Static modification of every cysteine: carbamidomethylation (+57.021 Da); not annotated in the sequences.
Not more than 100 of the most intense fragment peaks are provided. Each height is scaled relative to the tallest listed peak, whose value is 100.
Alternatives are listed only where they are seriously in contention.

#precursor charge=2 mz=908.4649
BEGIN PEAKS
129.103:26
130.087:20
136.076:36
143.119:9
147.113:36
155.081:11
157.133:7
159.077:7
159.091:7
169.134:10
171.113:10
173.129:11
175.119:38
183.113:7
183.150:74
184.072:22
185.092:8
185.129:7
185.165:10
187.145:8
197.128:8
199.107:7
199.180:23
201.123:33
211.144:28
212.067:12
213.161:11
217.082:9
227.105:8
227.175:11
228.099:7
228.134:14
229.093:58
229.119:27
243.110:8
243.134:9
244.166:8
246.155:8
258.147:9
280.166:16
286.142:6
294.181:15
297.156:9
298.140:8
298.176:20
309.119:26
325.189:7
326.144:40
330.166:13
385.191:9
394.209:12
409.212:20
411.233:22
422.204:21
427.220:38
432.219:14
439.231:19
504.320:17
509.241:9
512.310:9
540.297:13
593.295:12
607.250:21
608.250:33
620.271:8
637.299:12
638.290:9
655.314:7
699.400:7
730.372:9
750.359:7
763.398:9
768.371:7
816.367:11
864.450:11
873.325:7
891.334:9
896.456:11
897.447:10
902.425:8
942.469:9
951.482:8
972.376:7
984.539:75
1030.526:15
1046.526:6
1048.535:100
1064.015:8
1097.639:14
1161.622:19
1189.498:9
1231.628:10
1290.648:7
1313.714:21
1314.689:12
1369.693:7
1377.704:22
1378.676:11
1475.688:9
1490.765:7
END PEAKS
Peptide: NNPISELPSTGLGM[Oxidation]LEK (0.99)
Mass error: +3.8 ppm
Matched intensity: 46%
Bonds covered: 11 of 16
Protein match: ELRR (Extracellular Leucine-Rich Repeat) ONly (lron-9, O02329)
Position in protein: 362-378
Observed mass: 1814.915 Da
Residues the ladder does not order: G11-L12, G13-E16
Annotation:
* 1048.535 = y10
* 984.539 = y10-CH4SO
* 229.093 = b2
* 326.144 = b3
* 427.220 = internal PISE
* 147.113 = y1
* 129.103 = y1-H2O
* 309.119 = b3-NH3
* 1377.704 = y13
* 411.233 = a4
* 422.204 = b4-NH3
* 298.176 = internal PIS
* 130.087 = y1-NH3
* 439.231 = b4
* 1161.622 = y11
* 280.166 = internal PIS-H2O
* 1030.526 = y10-H2O
* 228.134 = internal GLG
* 330.166 = internal ISE
* 637.299 = b6-H2O
* 593.295 = y5
* 212.067 = b2-NH3
* 864.450 = y8
* 763.398 = y7
* 258.147 = y2-H2O
* 509.241 = b5-NH3
* 638.290 = b6-NH3
* 951.482 = y9
* 1290.648 = y12
* 655.314 = b6
* 699.400 = y7-CH4SO
* 1490.765 = y14
* 325.189 = internal NPI
* 286.142 = internal PST

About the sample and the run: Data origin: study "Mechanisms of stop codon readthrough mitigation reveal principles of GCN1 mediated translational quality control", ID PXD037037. Species listed for the study: Caenorhabditis elegans and Homo sapiens. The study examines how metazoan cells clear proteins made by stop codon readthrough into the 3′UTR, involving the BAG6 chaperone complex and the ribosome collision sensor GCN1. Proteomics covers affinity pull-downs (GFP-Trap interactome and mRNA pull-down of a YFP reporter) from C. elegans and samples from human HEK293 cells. Enzyme used for proteolysis: trypsin. Acquisition details: instrument Q Exactive HF, fragmentation HCD.